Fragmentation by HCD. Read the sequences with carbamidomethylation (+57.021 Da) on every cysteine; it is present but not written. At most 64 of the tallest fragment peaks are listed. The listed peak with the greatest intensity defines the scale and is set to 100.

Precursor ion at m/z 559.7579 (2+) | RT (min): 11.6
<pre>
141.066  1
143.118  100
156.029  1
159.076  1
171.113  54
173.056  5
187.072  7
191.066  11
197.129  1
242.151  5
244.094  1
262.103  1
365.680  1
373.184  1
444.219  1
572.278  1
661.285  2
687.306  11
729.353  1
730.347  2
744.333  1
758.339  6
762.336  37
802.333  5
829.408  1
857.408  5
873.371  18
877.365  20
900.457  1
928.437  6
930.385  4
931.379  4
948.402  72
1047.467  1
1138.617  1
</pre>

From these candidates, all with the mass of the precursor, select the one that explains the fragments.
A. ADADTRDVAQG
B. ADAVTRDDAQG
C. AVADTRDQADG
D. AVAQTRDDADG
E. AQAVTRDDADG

C, namely AVADTRDQADG.

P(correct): 0.99
Explained peaks: 191.066 -> y2, 262.103 -> y3, 661.285 -> y6, 762.336 -> y7, 877.365 -> y8, 948.402 -> y9, 1047.467 -> y10, 171.113 -> b2, 242.151 -> b3, 729.353 -> b7, 857.408 -> b8, 173.056 -> y2-18, 244.094 -> y3-18, 744.333 -> y7-18, 930.385 -> y9-18, 931.379 -> y9-17, 143.118 -> a2, 159.076 -> internal-AD-28, 187.072 -> internal-AD, 373.184 -> internal-DTR, 444.219 -> internal-ADTR